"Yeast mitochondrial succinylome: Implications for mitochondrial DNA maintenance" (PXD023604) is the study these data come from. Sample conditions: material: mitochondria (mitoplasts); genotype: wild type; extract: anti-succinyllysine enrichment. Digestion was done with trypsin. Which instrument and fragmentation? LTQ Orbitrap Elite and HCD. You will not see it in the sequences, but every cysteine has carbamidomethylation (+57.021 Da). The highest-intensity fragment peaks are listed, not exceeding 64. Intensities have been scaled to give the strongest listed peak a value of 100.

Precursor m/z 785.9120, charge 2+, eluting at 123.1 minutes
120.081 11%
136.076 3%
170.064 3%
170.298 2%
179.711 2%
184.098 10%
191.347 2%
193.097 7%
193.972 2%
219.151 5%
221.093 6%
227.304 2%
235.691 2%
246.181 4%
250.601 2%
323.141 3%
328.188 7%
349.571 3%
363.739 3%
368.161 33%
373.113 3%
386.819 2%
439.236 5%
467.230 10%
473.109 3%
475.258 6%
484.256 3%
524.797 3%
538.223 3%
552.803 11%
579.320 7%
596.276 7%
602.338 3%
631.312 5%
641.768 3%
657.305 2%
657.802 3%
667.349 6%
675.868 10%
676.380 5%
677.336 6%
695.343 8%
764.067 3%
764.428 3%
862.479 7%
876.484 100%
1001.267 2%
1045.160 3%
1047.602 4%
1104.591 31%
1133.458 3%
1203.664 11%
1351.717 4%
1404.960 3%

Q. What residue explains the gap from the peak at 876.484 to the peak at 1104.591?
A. The spacing of 228.107 matches lysine (K) with succinylation, whose residue mass is 228.111.

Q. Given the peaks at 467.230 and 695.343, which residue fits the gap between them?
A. The residue matching the gap of 228.113 is lysine (K) with succinylation, residue mass 228.111.

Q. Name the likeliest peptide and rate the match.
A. GYFVK(+100.02)PTVFADVK
Conf.: 99%

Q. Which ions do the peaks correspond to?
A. 120.081 = F immonium, 136.076 = Y immonium, 193.097 = a2, 221.093 = b2, 246.181 = y2, 328.188 = internal VK(+100.02), 368.161 = b3, 439.236 = a4, 467.230 = b4, 475.258 = internal FVK(+100.02), 552.803 = y9²⁺, 579.320 = y5, 602.338 = y10²⁺, 631.312 = internal PTVFAD, 667.349 = y11-NH3²⁺, 675.868 = y11²⁺, 677.336 = b5-H2O, 695.343 = b5, 876.484 = y8, 1104.591 = y9, 1203.664 = y10